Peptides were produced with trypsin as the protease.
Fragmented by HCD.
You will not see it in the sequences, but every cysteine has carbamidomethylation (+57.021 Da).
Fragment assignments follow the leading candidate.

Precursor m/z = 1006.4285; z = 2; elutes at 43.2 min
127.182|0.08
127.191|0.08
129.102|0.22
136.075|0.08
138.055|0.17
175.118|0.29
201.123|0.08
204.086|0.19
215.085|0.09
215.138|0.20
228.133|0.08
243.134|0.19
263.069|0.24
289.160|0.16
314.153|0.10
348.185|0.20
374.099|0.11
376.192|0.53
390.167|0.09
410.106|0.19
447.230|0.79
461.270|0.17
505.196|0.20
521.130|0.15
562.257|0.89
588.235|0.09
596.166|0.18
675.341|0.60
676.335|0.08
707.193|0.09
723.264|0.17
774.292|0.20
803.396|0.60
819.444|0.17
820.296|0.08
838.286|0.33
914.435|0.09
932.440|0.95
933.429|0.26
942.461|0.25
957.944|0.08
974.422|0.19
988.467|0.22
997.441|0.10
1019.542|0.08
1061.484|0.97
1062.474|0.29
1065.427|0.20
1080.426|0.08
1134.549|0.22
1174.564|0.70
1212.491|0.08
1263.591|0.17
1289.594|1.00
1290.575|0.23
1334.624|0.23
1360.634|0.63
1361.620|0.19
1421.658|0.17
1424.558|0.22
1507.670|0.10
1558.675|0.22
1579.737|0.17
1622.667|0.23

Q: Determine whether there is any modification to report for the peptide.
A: Yes. Mods: oxidation on M3 and oxidation on M5.

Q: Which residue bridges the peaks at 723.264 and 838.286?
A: Measured gap 115.022 versus residue mass 115.027: a match to aspartate (D).

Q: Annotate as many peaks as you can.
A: {"y1": 175.118, "y2": 289.160, "y3": 376.192, "y4": 447.230, "y5": 562.257, "y6": 675.341, "y7": 803.396, "y8": 932.440, "y9": 1061.484, "y10": 1174.564, "y11": 1289.594, "y12": 1360.634, "y13": 1507.670, "y14": 1622.667, "b2": 243.134, "b3": 390.167, "b4": 505.196, "b6": 723.264, "b7": 838.286, "b9": 1080.426, "y8-H2O": 914.435, "b5-CH4SO": 588.235, "b7-CH4SO": 774.292, "b7-H2O": 820.296, "a2": 215.138, "precursor-H2O^2": 997.441, "internal M[+15.9949]D": 263.069, "internal M[+15.9949]DM[+15.9949]": 410.106}

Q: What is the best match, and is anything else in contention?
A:
1. IEM[+15.9949]DM[+15.9949]ADLEEQLDASNR	99%

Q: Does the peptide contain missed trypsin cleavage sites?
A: No missed sites.

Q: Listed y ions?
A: y1, y2, y3, y4, y5, y6, y7, y8, y9, y10, y11, y12, y13 and y14.

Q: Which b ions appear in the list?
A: b2, b3, b4, b6, b7 and b9.

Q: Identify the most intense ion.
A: The annotation at m/z 1289.594 is y11, which stands for the last 11 residues (DLEEQLDASNR), charge 1+.